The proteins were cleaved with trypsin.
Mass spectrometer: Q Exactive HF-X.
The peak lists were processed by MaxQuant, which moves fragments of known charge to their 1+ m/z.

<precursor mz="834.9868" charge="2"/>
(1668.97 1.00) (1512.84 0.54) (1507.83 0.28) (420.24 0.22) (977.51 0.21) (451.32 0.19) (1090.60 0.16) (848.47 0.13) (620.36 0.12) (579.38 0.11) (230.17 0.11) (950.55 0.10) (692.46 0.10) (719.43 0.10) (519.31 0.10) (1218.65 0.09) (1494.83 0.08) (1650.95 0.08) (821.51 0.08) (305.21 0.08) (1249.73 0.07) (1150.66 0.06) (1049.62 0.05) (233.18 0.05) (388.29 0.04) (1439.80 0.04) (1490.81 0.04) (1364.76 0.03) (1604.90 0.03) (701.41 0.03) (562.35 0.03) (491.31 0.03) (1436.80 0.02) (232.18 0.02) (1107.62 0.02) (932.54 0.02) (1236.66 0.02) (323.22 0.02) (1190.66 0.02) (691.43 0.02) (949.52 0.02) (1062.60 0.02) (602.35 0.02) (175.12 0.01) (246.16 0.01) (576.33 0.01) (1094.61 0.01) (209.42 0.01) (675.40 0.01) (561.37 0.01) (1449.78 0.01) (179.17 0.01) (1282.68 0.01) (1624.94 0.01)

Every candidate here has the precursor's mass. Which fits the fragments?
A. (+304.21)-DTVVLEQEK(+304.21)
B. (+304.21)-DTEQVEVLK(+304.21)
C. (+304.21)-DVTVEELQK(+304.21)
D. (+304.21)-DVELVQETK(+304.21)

C fits best.

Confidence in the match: 0.99
Peak identities:
- 305.21: whole tag
- 420.24: b1
- 451.32: y1
- 491.31: a2
- 519.31: b2
- 561.37: y2-H2O
- 562.35: y2-NH3
- 579.38: y2
- 602.35: b3-H2O
- 620.36: b3
- 691.43: a4
- 692.46: y3
- 701.41: b4-H2O
- 719.43: b4
- 821.51: y4
- 848.47: b5
- 932.54: y5-H2O
- 949.52: a6
- 950.55: y5
- 977.51: b6
- 1049.62: y6
- 1062.60: a7
- 1090.60: b7
- 1150.66: y7
- 1190.66: a8
- 1218.65: b8
- 1249.73: y8
- 1668.97: parent